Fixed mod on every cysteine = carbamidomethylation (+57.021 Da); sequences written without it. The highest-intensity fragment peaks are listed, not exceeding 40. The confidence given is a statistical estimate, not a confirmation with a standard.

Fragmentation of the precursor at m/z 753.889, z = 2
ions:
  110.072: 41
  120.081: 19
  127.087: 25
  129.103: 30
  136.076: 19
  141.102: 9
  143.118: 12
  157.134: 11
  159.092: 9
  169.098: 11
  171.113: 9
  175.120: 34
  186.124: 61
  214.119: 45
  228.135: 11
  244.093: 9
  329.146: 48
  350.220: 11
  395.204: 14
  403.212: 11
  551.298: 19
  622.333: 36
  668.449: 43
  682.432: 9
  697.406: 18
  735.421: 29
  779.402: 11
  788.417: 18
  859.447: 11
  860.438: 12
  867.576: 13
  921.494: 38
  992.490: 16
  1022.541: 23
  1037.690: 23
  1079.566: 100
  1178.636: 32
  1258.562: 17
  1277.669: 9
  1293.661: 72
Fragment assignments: 175.120 = y1, 395.204 = y3, 551.298 = y5, 622.333 = y6, 735.421 = y7, 921.494 = y8, 1022.541 = y9, 1079.566 = y10, 1178.636 = y11, 1293.661 = y12, 214.119 = b2, 329.146 = b3, 186.124 = a2, 228.135 = int. AGV, 136.076 = imm Y, 159.092 = imm W
Top candidate: NVDVGTWIAGVGYR
Estimated probability: 99%
Modified residues: none
Calculated mass: 1505.7627 Da
Intensity explained: 60%
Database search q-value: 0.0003
Order not shown by the fragments: N1-V2, G10-V11, G12-Y13

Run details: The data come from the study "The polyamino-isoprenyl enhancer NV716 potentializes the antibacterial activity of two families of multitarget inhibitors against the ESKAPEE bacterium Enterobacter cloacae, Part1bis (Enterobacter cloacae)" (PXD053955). Material from Enterobacter cloacae was analysed. Experimental condition: strain: ATCC 23355; material: cell lysate; extract: streptavidin enrichment of click-labelled proteins. Digestion protease: trypsin. Acquisition instrument: Q Exactive Plus. Fragment m/z values are singly charged equivalents where a charge could be assigned, and as recorded otherwise.